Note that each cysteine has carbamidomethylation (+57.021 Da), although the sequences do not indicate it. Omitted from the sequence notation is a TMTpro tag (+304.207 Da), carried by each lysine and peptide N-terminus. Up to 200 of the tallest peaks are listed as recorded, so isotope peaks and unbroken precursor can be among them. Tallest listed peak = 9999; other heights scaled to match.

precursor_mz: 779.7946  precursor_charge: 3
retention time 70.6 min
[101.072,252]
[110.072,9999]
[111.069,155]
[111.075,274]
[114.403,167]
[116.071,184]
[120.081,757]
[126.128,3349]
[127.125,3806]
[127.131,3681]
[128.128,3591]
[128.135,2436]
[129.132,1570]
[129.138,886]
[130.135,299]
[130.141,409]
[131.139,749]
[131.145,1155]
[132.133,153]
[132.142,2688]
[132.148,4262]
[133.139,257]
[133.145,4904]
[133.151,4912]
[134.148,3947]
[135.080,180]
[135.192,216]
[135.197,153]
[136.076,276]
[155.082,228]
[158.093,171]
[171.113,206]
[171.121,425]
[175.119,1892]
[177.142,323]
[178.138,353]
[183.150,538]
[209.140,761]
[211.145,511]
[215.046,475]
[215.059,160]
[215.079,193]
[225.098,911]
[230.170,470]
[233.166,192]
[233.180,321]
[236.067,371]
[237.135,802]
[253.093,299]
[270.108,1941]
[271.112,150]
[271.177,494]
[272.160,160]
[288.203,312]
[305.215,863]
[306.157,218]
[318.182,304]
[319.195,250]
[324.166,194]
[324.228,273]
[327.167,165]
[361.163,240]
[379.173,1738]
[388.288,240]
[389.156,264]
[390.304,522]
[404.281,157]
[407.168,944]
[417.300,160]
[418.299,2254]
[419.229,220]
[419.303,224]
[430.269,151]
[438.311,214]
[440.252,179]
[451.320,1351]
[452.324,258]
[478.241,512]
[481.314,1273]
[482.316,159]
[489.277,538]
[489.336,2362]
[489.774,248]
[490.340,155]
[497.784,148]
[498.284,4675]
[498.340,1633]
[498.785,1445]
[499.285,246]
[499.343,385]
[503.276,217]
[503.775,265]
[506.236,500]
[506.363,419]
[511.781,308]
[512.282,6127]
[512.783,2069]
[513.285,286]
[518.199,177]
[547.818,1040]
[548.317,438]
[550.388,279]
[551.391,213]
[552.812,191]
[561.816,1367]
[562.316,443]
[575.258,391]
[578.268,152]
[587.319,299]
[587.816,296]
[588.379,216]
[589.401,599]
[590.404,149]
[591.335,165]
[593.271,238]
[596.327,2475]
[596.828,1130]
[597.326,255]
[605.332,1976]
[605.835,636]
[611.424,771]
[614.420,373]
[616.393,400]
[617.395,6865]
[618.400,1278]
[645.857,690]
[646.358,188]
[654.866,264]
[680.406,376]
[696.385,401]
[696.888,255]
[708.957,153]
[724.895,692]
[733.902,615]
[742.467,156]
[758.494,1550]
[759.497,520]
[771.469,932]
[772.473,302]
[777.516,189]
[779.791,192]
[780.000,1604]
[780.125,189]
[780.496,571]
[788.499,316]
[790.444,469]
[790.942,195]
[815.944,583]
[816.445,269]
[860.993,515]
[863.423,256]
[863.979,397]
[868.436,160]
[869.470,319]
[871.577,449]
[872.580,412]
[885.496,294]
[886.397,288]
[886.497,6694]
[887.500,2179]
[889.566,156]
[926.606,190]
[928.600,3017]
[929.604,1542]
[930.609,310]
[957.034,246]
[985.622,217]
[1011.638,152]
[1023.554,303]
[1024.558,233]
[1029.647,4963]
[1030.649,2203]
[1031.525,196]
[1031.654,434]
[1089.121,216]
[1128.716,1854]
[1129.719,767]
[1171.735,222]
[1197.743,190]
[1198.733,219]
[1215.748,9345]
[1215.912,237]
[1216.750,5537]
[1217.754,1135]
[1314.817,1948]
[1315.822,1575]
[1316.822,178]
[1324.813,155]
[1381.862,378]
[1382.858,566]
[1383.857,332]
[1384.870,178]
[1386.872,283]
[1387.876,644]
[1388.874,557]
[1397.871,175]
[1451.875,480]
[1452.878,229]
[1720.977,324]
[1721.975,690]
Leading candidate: IAQPGDHVSVTGIFLPILR
Certainty: 0.99
PTMs: only the fixed ones
Chemical formula: C102[13C]7H178N26[15N]2O28
Bonds covered: 16 of 18
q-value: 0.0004
Organism: Homo sapiens
Neutral mass: 2336.362 Da
Residues the ladder does not order: P4-G5, P16-I17
Marked peaks: 110.072 is imm H | 1215.748 is y11 | 617.395 is b3 | 886.497 is b6 | 512.282 is b7 2+ | 1216.750 is y11 M+1 | 1029.647 is y9 | 133.151 is reporter | 133.145 is reporter | 132.148 is reporter | 134.148 is reporter | 127.125 is reporter | 127.131 is reporter | 128.128 is reporter | 126.128 is reporter | 928.600 is y8 | 132.142 is reporter | 596.327 is b9-H2O 2+ | 128.135 is reporter | 489.336 is b2 | 418.299 is b1 | 1030.649 is y9 M+1 | 887.500 is b6 M+1 | 512.783 is b7 2+ M+1 | 605.332 is b9 2+ | 1314.817 is y12 | 270.108 is internal PGD | 175.119 is y1 | 1128.716 is y10 | 498.340 is y4 | 1315.822 is y12 M+1 | 129.132 is reporter | 758.494 is y6 | 929.604 is y8 M+1 | 561.816 is b8 2+ | 618.400 is b3 M+1 | 481.314 is y4-NH3 | 131.145 is reporter | 1217.754 is y11 M+2 | 596.828 is b9-H2O 2+ M+1 | 407.168 is internal PGDH | 771.469 is b5 | 225.098 is internal DH-CO | 129.138 is reporter | 305.215 is cleaved tag | 237.135 is internal HV | 611.424 is y5 | 1129.719 is y10 M+1 | 209.140 is internal HV-CO | 120.081 is imm F | 131.139 is reporter | 724.895 is b12-H2O 2+ | 645.857 is b10-H2O 2+ | 605.835 is b9 2+ M+1 | 733.902 is b12 2+ | 589.401 is a3 | 183.150 is internal LP-CO | 390.304 is a1 | 759.497 is y6 M+1 | 860.993 is y16 2+ | 211.145 is internal LP | 506.236 is internal PGDHV | 271.177 is y2-NH3 | 1451.875 is y13 | 790.444 is b13 2+ | 871.577 is y7 | 562.316 is b8 2+ M+1 | 1031.654 is y9 M+2 | 872.580 is y7 M+1 | 130.141 is reporter | 696.385 is b11-H2O 2+ | 863.979 is b14 2+ | 499.343 is y4 M+1 | 1720.977 is y16 | 869.470 is b6-NH3 | 288.203 is y2 | 930.609 is y8 M+2 | 318.182 is internal GIF | 1023.554 is b7 | 772.473 is b5 M+1 | 130.135 is reporter | 253.093 is internal DH | 513.285 is b7 2+ M+2 | 111.075 is imm H M+1 | 324.228 is internal LPI | 503.775 is b7-H2O 2+ M+1 | 654.866 is b10 2+ | 133.139 is reporter | 696.888 is b11-H2O 2+ M+1 | 597.326 is b9-H2O 2+ M+2 | 101.072 is imm Q | 593.271 is internal PGDHVS | 1024.558 is b7 M+1 | 1452.878 is y13 M+1 | 155.082 is internal PG | 419.303 is b1 M+1 | 419.229 is internal TGIF | 306.157 is internal HVS-H2O | 503.276 is b7-H2O 2+ | 171.113 is internal GI | 790.942 is b13 2+ M+1 | 324.166 is internal HVS | 779.791 is p 3+ | 552.812 is b8-H2O 2+ | 1197.743 is y11-H2O | 780.125 is p 3+ M+1 | 646.358 is b10-H2O 2+ M+1 | 1316.822 is y12 M+2 | 158.093 is y1-NH3 | 272.160 is internal TGI | 482.316 is y4-NH3 M+1 | 490.340 is b2 M+1 | 132.133 is reporter | 1011.638 is y9-H2O | 271.112 is internal PGD M+1 | 590.404 is a3 M+1

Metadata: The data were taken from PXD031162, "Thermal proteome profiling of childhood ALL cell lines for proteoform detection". Source species: Homo sapiens. Sample conditions: material: cells; health: childhood B cell precursor acute lymphoblastic leukemia; extract: soluble protein after heat treatment; fraction: 55. Enzymatic digestion was performed using trypsin. Mass spectrometer: Q Exactive HF. Fragmentation method: HCD.